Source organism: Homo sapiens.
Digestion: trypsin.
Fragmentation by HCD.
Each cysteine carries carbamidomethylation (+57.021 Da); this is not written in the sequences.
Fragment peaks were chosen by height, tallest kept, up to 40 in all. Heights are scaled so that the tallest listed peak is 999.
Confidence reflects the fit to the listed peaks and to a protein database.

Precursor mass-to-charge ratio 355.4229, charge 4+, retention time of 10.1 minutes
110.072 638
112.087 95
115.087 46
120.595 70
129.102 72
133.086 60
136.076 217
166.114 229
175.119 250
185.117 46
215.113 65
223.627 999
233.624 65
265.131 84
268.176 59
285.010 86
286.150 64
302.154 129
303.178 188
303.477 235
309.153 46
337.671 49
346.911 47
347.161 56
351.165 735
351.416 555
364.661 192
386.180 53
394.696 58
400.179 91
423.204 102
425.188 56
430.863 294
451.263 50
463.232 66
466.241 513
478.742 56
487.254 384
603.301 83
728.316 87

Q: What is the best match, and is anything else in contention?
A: KRECGNAHYQR
Reliability: 0.99

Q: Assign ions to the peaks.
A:
y1 +R: 175.119
y2 +Q: 303.178
y3 +Y: 466.241
y3 2+: 233.624
y4 +H: 603.301
y4 2+: 302.154
y5 2+ +A: 337.671
y6 2+ +N: 394.696
y7 2+ +G: 423.204
y10 3+ +REC: 430.863
y2-NH3: 286.150
y6-NH3 2+: 386.180
b2-NH3: 268.176
b6-NH3: 728.316
b6-NH3 2+: 364.661
b7-NH3 2+: 400.179
precursor-NH3 4+: 351.165
imm(H): 110.072
imm(R-NH3): 112.087
imm(Y): 136.076
precursor-NH3 4+ 13C: 351.416

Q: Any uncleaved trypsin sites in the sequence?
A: 2 altogether: after K1 and R2.

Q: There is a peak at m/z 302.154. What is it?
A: Ion: y4 2+. m/z: 302.154. Corresponds to the last 4 residues (HYQR), charge 2+.

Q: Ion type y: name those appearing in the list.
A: y1, y2, y3, y4, y5, y6, y7 and y10.